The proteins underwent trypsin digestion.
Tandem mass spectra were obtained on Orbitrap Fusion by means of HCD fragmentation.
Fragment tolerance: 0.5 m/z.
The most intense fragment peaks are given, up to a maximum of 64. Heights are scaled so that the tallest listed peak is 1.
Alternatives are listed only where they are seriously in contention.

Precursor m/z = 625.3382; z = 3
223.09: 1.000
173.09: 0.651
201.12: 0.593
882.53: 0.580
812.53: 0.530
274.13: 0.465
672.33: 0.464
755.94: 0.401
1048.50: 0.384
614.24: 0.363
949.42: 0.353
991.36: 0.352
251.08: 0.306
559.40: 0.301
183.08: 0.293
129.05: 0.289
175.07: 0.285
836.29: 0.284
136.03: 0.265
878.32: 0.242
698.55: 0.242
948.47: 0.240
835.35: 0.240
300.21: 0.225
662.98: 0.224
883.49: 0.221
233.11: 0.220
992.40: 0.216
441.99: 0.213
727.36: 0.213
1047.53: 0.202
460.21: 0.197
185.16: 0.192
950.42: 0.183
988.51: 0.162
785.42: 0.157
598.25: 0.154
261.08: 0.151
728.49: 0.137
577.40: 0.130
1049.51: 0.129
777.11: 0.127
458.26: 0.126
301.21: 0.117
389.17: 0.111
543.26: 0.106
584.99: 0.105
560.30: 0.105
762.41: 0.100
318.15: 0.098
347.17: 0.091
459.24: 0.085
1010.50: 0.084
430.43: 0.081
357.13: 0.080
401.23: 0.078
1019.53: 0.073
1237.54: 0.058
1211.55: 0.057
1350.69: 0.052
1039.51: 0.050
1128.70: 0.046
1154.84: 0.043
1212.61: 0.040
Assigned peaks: a2 = 223.09, y15(2+) = 812.53, y2 = 274.13, y14(2+) = 755.94, y5 = 614.24, b2 = 251.08, y1 = 175.07, Imm-Y = 136.03, y13(2+) = 698.55, b8 = 835.35, y12(2+) = 662.98, b2-18 = 233.11, y6 = 727.36, y3 = 389.17, b10 = 1019.53, y11 = 1211.55, y9 = 1039.51, y11+i = 1212.61
Shortlist:
* SYLN(+0.98)ALGDALKIPQDVR: 0.90
PTMs: deamidation on N4 | Molecular formula: C83H136N22O27 | Bonds covered: 12 of 16 | Order taken from the database: S1-Y2, G7-D8, A9-L10, P13-Q14